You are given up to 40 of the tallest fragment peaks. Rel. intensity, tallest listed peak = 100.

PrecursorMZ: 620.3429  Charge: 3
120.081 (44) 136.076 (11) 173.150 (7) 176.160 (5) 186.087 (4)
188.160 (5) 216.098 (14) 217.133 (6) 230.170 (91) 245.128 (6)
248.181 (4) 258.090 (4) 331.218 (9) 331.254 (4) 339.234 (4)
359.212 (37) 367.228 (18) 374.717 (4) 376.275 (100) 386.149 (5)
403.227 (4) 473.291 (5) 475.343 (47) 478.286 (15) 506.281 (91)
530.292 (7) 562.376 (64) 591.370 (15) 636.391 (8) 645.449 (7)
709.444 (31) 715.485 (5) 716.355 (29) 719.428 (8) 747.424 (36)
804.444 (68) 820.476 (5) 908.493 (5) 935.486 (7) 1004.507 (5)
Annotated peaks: y1 at 376.275; y2 at 475.343; y3 at 562.376; y4 at 709.444; b1 at 359.212; b2 at 506.281; b4 at 747.424; b5 at 804.444; b6 at 935.486; y5-NH3 at 820.476; b7-H2O at 1004.507; a1 at 331.218; a2 at 478.286; a3 at 591.370; a4 at 719.428; internal-QG at 186.087; internal-SQ at 216.098; Imm-F at 120.081; intact tag at 230.170
What it could be:
  [TMT6plex]-EFIQGMSQFSVK[TMT6plex]: 99%
Modifications: a TMT 6/10/11-plex tag on the N-terminus and a TMT 6/10/11-plex tag on K12
Molecular formula: C79[13C]8H137N17[15N]2O23S
Calculated mass: 1858.0065 Da
Mass error: +0.2 ppm
Intensity explained: 82%
Bond coverage: 9 of 11
Precursor neutral mass: 1858.007 Da
Order taken from the database: I3-Q4, S7-Q8

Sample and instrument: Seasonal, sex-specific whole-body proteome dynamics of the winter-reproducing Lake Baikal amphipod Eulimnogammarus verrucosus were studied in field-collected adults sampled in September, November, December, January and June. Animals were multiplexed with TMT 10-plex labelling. The sample: organism: Eulimnogammarus verrucosus; material: whole body; setting: lake littoral, field collected. Peptides were generated by digestion with trypsin. Data were collected on Q Exactive HF. Processing: isotope clusters collapsed and converted to charge 1; other peaks left as measured.